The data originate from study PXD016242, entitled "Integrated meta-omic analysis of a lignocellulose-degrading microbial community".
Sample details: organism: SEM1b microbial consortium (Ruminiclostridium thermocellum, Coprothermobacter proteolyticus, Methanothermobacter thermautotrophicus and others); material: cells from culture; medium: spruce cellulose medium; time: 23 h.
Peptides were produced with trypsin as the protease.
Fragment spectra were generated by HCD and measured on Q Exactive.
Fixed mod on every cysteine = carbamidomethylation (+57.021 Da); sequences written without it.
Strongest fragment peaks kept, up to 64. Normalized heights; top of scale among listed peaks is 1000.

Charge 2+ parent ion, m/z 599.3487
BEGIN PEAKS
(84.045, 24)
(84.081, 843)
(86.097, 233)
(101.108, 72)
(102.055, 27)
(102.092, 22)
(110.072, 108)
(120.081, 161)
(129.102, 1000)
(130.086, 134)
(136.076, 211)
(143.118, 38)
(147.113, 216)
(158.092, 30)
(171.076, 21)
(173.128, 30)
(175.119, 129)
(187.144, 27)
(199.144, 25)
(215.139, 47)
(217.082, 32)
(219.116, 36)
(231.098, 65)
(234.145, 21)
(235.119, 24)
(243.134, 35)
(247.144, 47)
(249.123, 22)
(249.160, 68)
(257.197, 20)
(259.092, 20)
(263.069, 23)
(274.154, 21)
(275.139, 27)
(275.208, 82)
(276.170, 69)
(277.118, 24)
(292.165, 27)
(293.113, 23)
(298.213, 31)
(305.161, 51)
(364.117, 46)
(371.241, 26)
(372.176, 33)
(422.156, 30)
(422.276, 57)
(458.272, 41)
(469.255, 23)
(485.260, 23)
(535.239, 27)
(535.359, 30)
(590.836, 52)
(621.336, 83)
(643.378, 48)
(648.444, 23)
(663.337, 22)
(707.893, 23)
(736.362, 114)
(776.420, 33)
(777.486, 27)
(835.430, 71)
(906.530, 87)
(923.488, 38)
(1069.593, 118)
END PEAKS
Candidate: KYEELLFKK (99%)
PTMs: none | Monoisotopic mass: 1196.6805 Da | Error: +1.9 ppm | Bonds covered: 8 of 8 | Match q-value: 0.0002 | Protein's organism: Coprothermobacter proteolyticus | Precursor neutral mass: 1196.683 Da
Interpreted peaks:
84.05 → E-H2O immonium
84.08 → K-NH3 immonium
86.10 → L/I immonium
101.11 → a1+
102.06 → E immonium
120.08 → F immonium
129.10 → y1-H2O+
130.09 → y1-NH3+
136.08 → Y immonium
147.11 → y1+
257.20 → y2-H2O+
274.15 → b2-H2O+
275.14 → b2-NH3+
275.21 → y2+
292.17 → b2+
372.18 → internal-EEL
422.16 → internal-YEE
422.28 → y3+
485.26 → internal-EELL
535.24 → internal-YEEL
535.36 → y4+
590.84 → precursor-NH3++
648.44 → y5+
663.34 → b5+
776.42 → b6+
777.49 → y6+
906.53 → y7+
923.49 → b7+
1069.59 → y8+